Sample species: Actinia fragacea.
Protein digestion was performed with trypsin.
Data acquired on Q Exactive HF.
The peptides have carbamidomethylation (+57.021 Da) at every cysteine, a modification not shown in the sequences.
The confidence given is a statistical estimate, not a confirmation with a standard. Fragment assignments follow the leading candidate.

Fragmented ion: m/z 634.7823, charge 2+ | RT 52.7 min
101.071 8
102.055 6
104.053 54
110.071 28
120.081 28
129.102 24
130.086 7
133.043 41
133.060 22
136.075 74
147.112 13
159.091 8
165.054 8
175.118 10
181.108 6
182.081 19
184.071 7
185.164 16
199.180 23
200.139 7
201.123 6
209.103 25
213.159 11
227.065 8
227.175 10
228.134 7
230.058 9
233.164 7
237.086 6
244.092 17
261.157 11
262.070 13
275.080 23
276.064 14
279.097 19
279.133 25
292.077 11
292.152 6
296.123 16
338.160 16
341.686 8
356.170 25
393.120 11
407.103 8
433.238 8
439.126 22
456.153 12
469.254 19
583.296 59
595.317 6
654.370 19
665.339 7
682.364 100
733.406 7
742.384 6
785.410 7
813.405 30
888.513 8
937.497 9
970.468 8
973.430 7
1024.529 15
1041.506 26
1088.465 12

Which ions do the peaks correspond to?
{"M immonium": 104.053, "H immonium": 110.071, "F immonium": 120.081, "C(cam) immonium": 133.043, "Y immonium": 136.075, "a2": 181.108, "y1": 182.081, "int(IN-CO)": 200.139, "b2": 209.103, "int(IN)": 228.134, "int(FI-CO)": 233.164, "int(FI)": 261.157, "int(CN)": 275.080, "y2-NH3": 279.097, "int(MC)": 292.077, "b5(2+)": 292.152, "y2": 296.123, "b3-H2O": 338.160, "b6(2+)": 341.686, "b3": 356.170, "y3-NH3": 439.126, "y3": 456.153, "b4": 469.254, "b5": 583.296, "a6": 654.370, "b6-NH3": 665.339, "b6": 682.364, "a7": 785.410, "b7": 813.405, "b8": 973.430}

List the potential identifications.
HAFINVMCNY [almost certain]

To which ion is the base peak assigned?
Ion: b6. m/z: 682.364. Corresponds to the first 6 residues (HAFINV), charge 1+.